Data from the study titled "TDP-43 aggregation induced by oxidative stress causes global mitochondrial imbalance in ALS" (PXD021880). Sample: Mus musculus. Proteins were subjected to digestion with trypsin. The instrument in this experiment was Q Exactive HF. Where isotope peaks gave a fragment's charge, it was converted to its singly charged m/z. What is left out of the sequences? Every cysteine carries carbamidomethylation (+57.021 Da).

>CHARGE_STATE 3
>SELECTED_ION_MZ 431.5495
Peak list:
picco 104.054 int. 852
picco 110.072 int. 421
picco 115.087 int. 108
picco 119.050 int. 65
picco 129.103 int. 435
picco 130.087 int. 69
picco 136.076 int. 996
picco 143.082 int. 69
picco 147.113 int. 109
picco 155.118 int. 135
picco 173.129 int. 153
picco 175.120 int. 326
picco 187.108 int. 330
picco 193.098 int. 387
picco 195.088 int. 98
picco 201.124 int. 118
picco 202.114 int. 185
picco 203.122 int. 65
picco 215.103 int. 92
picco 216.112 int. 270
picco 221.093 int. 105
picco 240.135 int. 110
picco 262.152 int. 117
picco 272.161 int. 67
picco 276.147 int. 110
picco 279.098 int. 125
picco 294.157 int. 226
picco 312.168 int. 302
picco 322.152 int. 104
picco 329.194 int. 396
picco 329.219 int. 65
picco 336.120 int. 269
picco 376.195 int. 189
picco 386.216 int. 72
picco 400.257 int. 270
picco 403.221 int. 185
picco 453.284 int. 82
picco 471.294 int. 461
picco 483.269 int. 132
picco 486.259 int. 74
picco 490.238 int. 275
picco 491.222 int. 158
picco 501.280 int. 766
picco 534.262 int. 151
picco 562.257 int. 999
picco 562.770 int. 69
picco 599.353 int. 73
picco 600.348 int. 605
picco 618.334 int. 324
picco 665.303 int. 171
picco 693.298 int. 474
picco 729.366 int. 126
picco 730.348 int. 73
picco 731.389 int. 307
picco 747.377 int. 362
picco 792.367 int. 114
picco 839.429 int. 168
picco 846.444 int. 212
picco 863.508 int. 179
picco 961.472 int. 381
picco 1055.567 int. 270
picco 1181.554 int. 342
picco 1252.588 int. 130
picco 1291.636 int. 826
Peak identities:
- y1, 175.120
- y3, 329.194
- y5, 501.280
- y6, 600.348
- y7, 731.389
- b2, 195.088
- b3, 294.157
- b4(2+), 216.112
- b5, 562.257
- b6, 693.298
- b7, 792.367
- y3-NH3, 312.168
- y5-H2O, 483.269
- b3-H2O, 276.147
- a5, 534.262
- a6, 665.303
- int VAT, 272.161
- immonium M, 104.054
- immonium H, 110.072
Peptide: HGVHMMVATPGR, 0.99
Modified residues: none | Chemical formula: C54H89N19O14S2 | Backbone bonds with an ion: 8 of 11 | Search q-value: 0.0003 | Protein's organism: Mus musculus